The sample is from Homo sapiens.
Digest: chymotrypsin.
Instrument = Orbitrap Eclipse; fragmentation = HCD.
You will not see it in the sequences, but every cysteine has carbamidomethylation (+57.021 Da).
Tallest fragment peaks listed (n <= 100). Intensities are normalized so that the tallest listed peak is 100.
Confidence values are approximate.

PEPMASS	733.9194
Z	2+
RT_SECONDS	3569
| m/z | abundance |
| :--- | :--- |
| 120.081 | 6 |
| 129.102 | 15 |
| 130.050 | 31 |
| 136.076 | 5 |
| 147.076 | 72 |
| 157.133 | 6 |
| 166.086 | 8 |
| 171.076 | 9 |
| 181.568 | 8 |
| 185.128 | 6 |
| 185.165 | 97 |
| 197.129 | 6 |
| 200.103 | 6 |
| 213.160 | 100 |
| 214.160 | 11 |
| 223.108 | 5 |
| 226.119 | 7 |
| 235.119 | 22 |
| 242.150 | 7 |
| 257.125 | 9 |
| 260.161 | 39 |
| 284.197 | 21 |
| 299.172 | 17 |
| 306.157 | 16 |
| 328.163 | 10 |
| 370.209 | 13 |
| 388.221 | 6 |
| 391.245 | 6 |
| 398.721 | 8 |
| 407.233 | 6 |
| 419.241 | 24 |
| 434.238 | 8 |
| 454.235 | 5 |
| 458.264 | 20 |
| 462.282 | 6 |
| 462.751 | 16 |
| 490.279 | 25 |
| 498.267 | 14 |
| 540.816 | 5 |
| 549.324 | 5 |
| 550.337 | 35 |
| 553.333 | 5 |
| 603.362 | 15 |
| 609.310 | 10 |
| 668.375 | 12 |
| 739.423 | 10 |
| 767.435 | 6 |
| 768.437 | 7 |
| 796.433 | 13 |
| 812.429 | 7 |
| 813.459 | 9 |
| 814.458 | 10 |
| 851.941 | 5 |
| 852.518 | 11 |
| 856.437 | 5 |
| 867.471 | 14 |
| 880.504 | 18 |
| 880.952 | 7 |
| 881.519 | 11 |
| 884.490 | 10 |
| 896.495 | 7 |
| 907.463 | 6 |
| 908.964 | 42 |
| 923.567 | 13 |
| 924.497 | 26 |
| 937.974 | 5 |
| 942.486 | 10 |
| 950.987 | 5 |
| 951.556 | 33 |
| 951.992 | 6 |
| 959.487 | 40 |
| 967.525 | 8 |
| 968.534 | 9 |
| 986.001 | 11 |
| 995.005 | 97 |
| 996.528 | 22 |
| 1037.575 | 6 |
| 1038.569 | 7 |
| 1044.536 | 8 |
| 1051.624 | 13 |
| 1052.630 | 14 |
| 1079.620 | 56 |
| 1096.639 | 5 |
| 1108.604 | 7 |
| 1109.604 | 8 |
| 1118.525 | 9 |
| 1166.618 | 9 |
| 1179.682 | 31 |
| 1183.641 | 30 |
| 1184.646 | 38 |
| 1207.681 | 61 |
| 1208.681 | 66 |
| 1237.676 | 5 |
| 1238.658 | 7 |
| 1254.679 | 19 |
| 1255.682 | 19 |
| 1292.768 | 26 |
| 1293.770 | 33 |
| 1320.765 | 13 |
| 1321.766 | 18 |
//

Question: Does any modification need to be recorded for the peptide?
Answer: None to report.

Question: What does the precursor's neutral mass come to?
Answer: Applying (m/z − 1.00728) × 2 yields 1465.824 Da.

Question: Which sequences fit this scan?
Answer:
  VLAPTRELAQQIQ	99%

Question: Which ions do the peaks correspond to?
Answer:
- 147.08: y1 +Q
- 260.16: y2 +I
- 388.22: y3 +Q
- 1183.64: y10
- 1254.68: y11 +A
- 213.16: b2 +VL
- 284.20: b3 +A
- 767.44: b7
- 951.56: b9 +LA
- 1079.62: b10 +Q
- 1207.68: b11 +Q
- 1320.77: b12 +I
- 130.05: y1-NH3
- 242.15: y2-H2O
- 370.21: y3-H2O
- 498.27: y4-H2O
- 967.53: y8-H2O
- 1166.62: y10-NH3
- 185.17: a2
- 923.57: a9
- 1051.62: a10
- 1179.68: a11
- 1292.77: a12
- 328.16: int. AQQ
- 668.38: int. PTRELA
- 968.53: y8-H2O M+1
- 1052.63: a10 M+1
- 1184.65: y10 M+1
- 1208.68: b11 M+1
- 1255.68: y11 M+1
- 1293.77: a12 M+1
- 1321.77: b12 M+1

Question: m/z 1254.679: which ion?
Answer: Ion: y11. m/z: 1254.679. Corresponds to the last 11 residues (APTRELAQQIQ), charge 1+.